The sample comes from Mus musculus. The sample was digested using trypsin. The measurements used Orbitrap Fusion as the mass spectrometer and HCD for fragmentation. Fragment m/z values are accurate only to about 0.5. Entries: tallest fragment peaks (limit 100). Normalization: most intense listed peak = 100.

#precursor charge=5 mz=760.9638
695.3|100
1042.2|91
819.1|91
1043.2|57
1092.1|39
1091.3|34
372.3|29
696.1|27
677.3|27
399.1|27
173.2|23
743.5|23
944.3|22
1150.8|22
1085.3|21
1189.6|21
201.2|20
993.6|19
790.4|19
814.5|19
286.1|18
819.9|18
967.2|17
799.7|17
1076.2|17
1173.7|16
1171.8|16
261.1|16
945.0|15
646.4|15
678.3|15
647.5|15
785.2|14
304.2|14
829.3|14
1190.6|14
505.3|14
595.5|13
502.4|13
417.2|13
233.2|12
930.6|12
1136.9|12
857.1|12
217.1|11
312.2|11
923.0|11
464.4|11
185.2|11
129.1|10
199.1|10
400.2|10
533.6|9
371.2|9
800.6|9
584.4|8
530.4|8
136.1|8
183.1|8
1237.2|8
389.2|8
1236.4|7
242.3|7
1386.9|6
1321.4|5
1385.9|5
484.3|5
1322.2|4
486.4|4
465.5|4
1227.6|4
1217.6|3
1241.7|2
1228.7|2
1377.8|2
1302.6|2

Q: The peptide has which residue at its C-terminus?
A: R, that is, arginine.

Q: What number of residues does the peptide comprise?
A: Its length is 34 residues.

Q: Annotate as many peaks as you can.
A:
136.1: imm. Y
173.2: a2
183.1: b2-H2O
201.2: b2
286.1: y2-NH3
312.2: b3-H2O
389.2: a4
399.1: b4-H2O
400.2: b4-H2O isotope
417.2: b4
464.4: y8^2+
505.3: y4
530.4: b5
677.3: y6
678.3: y6 isotope
695.3: y18^3+
790.4: y7 or b7
799.7: y13^2+
857.1: y14^2+
967.2: y26^3+
993.6: y17^2+
1042.2: y18^2+
1091.3: y29^3+
1171.8: y21^2+
1217.6: b11
1236.4: y22^2+
1321.4: y24^2+
1385.9: y25^2+

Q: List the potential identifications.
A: ISESIPYLKEGIESGDPGTDDGRFYFHLGDAMQR
Match confidence: 99%

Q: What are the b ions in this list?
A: b2, b4, b5 and b11.